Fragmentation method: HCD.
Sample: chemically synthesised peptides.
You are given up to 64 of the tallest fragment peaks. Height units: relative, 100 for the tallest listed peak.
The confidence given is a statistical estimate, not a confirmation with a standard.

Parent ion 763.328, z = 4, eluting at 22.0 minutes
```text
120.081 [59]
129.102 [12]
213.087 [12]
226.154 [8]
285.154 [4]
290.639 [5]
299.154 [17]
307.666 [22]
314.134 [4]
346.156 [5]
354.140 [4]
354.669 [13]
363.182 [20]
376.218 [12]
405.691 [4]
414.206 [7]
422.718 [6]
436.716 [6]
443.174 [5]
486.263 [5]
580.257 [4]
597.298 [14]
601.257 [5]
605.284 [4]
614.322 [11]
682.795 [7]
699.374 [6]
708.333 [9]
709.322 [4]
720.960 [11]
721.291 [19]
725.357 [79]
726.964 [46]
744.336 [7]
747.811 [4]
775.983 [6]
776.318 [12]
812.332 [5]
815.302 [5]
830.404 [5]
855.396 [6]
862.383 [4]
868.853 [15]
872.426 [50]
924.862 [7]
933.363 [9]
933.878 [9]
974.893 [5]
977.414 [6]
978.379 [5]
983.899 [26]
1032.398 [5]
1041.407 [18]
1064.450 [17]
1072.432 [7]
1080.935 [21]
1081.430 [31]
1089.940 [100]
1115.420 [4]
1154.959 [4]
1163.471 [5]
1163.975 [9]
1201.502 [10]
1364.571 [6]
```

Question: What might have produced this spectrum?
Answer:
  KPENQQFPDTENEEYHSDEQNDTQK, high, 99%

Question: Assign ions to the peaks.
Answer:
- 376.22: y3
- 605.28: y5
- 862.38: y7
- 977.41: y8
- 1064.45: y9
- 1201.50: y10
- 601.26: y10++
- 1364.57: y11
- 682.80: y11++
- 868.85: y14++
- 933.36: y15++
- 983.90: y16++
- 1041.41: y17++
- 1089.94: y18++
- 726.96: y18+++
- 1163.47: y19++
- 775.98: y19+++
- 226.15: b2
- 597.30: b5
- 299.15: b5++
- 725.36: b6
- 363.18: b6++
- 872.43: b7
- 436.72: b7++
- 129.10: y1-H2O
- 924.86: y15-NH3++
- 974.89: y16-H2O++
- 1032.40: y17-H2O++
- 1080.94: y18-H2O++
- 1081.43: y18-NH3++
- 1154.96: y19-NH3++
- 290.64: b5-NH3++
- 708.33: b6-NH3
- 354.67: b6-NH3++
- 855.40: b7-NH3
- 213.09: int. PD
- 314.13: int. PDT
- 443.17: int. PDTE
- 120.08: imm(F)
- 776.32: y19+++ M+1
- 1163.98: y19++ M+1

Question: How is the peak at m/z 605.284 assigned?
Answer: The peak at m/z 605.284 is the ion y5, which here means the last 5 residues (NDTQK), charge 1+.